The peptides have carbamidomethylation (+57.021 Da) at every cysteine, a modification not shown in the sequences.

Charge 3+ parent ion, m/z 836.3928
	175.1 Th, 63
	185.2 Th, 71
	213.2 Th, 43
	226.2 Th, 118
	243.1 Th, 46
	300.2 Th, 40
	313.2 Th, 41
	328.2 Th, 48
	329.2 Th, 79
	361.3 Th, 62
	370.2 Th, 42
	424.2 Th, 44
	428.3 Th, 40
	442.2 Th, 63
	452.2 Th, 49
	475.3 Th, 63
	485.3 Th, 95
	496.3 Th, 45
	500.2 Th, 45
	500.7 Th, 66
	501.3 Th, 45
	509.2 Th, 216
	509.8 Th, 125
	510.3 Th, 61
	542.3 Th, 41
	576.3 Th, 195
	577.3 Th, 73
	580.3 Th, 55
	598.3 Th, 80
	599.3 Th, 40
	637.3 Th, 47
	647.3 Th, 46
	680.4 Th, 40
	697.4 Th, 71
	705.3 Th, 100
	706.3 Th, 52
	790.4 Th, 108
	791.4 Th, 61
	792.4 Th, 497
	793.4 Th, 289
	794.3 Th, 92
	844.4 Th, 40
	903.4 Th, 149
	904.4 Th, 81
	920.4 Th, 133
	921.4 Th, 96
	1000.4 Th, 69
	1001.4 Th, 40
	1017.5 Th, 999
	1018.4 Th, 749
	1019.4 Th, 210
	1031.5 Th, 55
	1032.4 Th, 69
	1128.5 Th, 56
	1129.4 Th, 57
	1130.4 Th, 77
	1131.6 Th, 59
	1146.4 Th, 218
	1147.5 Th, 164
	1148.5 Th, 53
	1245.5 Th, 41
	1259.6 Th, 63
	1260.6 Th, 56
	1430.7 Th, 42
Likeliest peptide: VLDGGVGVFCGSGGVEPQSETNWR [almost certain, 99%]
Modifications: only the fixed ones | Monoisotopic mass: 2506.1547 Da | Intensity explained: 72% | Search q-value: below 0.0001 | Taxon: Trichodesmium erythraeum
Marked peaks:
y1 175.1
a2 185.2
b2 213.2
a3 300.2
b3 328.2
y2 361.3
b5-H2O 424.2
b5 442.2
y3 475.3
y8²⁺ 509.2
y4 576.3
y4 iso1 577.3
b7-H2O 580.3
b7 598.3
b7 iso1 599.3
b8 697.4
y5 705.3
y5 iso1 706.3
y6 792.4
y6 iso1 793.4
b9 844.4
y7-NH3 903.4
y7-NH3 iso1 904.4
y7 920.4
y7 iso1 921.4
y8-NH3 1000.4
y8-NH3 iso1 1001.4
y8 1017.5
y8 iso1 1018.4
y9-H2O 1128.5
y9-NH3 1129.4
y9 1146.4
y9 iso1 1147.5
y10 1245.5

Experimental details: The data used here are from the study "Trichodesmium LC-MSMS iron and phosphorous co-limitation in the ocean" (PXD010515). This one is from Trichodesmium erythraeum IMS101. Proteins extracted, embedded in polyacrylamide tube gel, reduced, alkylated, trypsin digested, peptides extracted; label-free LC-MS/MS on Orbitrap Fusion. The sample: strain: IMS101. Protease used: trypsin. The measurements were made on Orbitrap Fusion. Low-resolution MS/MS; allow 0.5 m/z on fragment masses.